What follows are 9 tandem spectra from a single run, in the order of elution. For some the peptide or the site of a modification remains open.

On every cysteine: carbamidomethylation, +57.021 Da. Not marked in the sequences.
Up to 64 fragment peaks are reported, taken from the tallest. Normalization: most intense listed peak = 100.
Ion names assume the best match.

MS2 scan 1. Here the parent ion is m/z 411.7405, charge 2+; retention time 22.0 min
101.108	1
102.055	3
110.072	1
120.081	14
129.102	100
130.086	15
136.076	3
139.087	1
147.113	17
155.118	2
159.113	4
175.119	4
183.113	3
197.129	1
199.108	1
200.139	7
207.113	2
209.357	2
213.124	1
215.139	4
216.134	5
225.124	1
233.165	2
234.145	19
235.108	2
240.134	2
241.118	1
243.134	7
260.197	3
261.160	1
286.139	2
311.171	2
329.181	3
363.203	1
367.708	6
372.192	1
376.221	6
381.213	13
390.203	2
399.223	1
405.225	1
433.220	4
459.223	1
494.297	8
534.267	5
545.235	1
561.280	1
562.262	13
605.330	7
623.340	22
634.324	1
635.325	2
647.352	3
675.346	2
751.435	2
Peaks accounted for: 101.11 [Imm-K]; 102.06 [Imm-E]; 120.08 [Imm-F]; 129.10 [y1-H2O]; 130.09 [y1-NH3]; 147.11 [y1]; 183.11 [b2-NH3]; 200.14 [b2]; 207.11 [internal FS-CO]; 213.12 [b4-NH3 2+]; 215.14 [internal EL-CO]; 216.13 [y2-H2O]; 225.12 [internal EL-H2O]; 233.17 [internal LF-CO]; 234.15 [y2]; 235.11 [internal FS]; 243.13 [internal EL]; 261.16 [internal LF]; 311.17 [b3-H2O]; 329.18 [b3]; 363.20 [y3-H2O]; 367.71 [y6-NH3 2+]; 372.19 [internal ELF-H2O]; 376.22 [y6 2+]; 381.21 [y3]; 390.20 [internal ELF]; 494.30 [y4]; 605.33 [y5-H2O]; 623.34 [y5]; 751.44 [y6]
Shortlist:
1. AKELFSK - 90%
PTMs: none
Calculated mass: 821.4647 Da

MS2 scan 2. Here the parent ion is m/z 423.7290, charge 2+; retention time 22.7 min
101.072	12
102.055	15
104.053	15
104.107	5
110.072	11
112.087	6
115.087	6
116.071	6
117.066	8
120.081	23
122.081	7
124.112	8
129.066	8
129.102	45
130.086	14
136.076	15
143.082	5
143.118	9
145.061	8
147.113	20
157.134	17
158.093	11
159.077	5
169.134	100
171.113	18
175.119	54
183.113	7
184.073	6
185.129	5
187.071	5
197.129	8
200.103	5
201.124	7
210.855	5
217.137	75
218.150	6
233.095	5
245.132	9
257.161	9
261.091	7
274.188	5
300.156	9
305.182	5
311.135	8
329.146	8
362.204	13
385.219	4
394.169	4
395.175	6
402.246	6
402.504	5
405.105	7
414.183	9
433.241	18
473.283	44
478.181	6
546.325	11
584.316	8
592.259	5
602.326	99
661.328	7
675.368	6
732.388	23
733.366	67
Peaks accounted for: 101.07 [Imm-Q]; 102.06 [Imm-E]; 104.05 [Imm-M]; 112.09 [Imm-R-NH3]; 158.09 [y1-NH3]; 175.12 [y1]; 200.10 [internal AQ]; 217.14 [a2]; 233.10 [internal ME-CO]; 245.13 [b2]; 257.16 [y2-NH3]; 261.09 [internal ME]; 274.19 [y2]; 311.14 [internal EAQ-H2O]; 329.15 [internal EAQ]; 385.22 [y3-NH3]; 402.25 [y3]; 473.28 [y4]; 584.32 [y5-H2O]; 602.33 [y5]; 733.37 [y6]
Shortlist:
1. IMEAQVR - 98%
PTMs: none
Calculated mass: 845.4429 Da
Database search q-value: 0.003

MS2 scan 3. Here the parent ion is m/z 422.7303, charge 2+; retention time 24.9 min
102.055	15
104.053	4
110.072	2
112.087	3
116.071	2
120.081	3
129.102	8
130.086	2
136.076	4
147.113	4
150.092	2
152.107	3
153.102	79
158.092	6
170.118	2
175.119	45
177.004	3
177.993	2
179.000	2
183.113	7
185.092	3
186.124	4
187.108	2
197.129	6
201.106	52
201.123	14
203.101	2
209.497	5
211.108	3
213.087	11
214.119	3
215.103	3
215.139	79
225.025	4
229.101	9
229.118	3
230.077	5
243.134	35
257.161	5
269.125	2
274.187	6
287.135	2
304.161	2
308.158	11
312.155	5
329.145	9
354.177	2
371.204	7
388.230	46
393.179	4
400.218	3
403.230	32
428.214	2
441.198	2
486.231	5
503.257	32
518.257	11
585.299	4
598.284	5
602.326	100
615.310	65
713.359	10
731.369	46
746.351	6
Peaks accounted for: 102.06 [Imm-E]; 112.09 [Imm-R-NH3]; 158.09 [y1-NH3]; 175.12 [y1]; 186.12 [internal NV-CO]; 187.11 [internal VD-CO]; 201.12 [internal EV-CO]; 211.11 [internal EV-H2O]; 214.12 [internal NV]; 215.10 [internal VD]; 215.14 [a2]; 229.12 [internal EV]; 230.08 [internal DN]; 243.13 [b2]; 257.16 [y2-NH3]; 274.19 [y2]; 329.15 [internal VDN]; 371.20 [y3-NH3]; 388.23 [y3]; 428.21 [internal VDNV]; 486.23 [y4-NH3]; 503.26 [y4]; 585.30 [y5-NH3]; 602.33 [y5]; 713.36 [y6-H2O]; 731.37 [y6]
Shortlist:
1. LEVDNVR - 99%
PTMs: none
Calculated mass: 843.4450 Da
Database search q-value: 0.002

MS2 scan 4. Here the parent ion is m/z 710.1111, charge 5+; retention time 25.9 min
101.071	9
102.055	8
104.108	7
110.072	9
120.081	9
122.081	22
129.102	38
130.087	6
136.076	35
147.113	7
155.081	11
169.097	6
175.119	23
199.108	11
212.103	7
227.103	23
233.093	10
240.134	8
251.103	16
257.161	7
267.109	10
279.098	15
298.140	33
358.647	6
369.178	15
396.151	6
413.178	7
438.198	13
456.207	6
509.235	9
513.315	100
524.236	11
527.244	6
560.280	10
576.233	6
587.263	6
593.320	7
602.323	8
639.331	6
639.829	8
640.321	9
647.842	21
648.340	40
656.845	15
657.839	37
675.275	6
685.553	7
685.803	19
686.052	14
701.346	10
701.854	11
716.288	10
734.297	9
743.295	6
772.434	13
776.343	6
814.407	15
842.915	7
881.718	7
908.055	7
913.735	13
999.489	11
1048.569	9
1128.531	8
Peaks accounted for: nothing assigned
Shortlist: no reliable match

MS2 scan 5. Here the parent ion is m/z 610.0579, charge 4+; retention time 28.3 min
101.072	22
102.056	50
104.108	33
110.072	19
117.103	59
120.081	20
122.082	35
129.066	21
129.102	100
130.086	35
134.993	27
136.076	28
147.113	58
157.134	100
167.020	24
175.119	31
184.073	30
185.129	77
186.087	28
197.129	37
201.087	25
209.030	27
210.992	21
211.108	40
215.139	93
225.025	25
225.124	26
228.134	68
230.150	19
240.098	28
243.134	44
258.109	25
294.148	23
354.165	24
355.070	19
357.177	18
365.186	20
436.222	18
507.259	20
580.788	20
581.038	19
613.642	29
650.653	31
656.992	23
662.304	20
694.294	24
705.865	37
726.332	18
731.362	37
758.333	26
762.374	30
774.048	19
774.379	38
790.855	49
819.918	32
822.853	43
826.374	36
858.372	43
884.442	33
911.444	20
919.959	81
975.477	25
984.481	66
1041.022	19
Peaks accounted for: 101.07 [Imm-Q]; 102.06 [Imm-E]; 110.07 [Imm-H]; 129.10 [y1-H2O]; 130.09 [y1-NH3]; 147.11 [y1]; 211.11 [b2-NH3]; 228.13 [b2]; 357.18 [b3]; 613.64 [y15 3+]; 705.87 [y11 2+]; 819.92 [y13 2+]; 884.44 [y14 2+]; 911.44 [y15-NH3 2+]; 919.96 [y15 2+]; 975.48 [y16-H2O 2+]; 984.48 [y16 2+]; 1041.02 [y17 2+]
Shortlist:
1. VQELEAELDAEQRRHQETQK - 45%
2. VQELEAELDQEQRRHQETAK - 45%
More than one peptide fits the precursor and some of the fragments.

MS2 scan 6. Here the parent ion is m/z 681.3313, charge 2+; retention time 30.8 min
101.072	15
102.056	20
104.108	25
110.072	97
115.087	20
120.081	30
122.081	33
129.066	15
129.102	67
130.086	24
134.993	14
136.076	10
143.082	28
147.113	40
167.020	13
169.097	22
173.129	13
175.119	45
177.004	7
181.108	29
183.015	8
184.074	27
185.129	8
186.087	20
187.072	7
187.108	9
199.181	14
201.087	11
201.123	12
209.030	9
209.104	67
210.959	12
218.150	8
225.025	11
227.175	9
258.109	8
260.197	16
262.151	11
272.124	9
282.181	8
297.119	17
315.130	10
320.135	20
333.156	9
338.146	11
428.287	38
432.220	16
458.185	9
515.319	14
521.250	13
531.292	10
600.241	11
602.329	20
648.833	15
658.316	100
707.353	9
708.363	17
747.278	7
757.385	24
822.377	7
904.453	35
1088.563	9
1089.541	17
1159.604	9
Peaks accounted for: nothing assigned
Shortlist: not identified
Seems to contain ions of: HAEFDM(ox)VSPALK, charge 2, m/z 680.83; its peaks: 147.11 [y1]; 209.10 [b2]; 260.20 [y2]; 338.15 [b3]; 428.29 [y4]; 515.32 [y5]; 600.24 [b5]; 747.28 [b6]

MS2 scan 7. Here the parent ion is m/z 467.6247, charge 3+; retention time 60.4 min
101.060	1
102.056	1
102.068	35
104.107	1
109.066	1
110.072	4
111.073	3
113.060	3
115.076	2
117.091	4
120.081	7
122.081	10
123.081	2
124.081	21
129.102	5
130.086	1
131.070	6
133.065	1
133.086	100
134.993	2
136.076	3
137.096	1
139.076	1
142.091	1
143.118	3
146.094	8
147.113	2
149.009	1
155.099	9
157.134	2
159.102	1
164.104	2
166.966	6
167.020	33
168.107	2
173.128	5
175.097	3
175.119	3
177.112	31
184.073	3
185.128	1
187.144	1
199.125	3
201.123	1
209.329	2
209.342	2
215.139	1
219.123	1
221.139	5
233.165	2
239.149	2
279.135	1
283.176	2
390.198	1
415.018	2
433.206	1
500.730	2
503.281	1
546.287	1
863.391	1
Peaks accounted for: nothing assigned
Shortlist: unknown

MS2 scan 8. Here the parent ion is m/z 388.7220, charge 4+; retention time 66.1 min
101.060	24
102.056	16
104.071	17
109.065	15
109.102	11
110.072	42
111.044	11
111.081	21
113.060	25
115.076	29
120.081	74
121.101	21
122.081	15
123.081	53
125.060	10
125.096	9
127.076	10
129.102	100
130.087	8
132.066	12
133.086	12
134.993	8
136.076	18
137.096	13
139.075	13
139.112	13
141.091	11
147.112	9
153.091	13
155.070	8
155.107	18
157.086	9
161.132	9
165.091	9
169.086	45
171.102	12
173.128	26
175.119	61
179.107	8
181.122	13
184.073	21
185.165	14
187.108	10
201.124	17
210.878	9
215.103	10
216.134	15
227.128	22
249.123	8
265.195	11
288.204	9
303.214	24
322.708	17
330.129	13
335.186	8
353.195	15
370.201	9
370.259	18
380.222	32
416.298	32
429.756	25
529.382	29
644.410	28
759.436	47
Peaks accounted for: 129.10 [y1-H2O]; 130.09 [y1-NH3]; 136.08 [Imm-Y]; 147.11 [y1]; 322.71 [y5 2+]; 380.22 [y6 2+]; 416.30 [y3]; 429.76 [y7 2+]; 644.41 [y5]; 759.44 [y6]
Shortlist:
1. KYMAVTVDLDRLK - 70%

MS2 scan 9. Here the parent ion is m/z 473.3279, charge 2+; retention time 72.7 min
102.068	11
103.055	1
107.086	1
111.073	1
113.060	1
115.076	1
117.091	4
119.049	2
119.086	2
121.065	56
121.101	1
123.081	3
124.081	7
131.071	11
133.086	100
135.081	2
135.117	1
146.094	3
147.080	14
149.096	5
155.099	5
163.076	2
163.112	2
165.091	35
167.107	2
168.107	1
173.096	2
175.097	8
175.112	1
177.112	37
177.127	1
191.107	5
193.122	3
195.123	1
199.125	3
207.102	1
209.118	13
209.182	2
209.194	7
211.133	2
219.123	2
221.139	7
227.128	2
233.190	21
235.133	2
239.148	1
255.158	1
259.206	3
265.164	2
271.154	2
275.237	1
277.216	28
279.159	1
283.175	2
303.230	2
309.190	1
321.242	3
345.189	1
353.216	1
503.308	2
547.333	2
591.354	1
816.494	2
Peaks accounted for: nothing assigned
Shortlist: not identified

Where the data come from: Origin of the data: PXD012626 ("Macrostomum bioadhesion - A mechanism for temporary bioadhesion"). Biological source: Macrostomum lignano. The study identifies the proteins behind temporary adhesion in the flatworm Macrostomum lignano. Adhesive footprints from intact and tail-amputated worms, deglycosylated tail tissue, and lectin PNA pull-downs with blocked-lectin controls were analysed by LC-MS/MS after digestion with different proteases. Recorded for this sample: strain: DV1. Digestion: trypsin. The mass spectrometer used was Q Exactive, with HCD as the fragmentation method.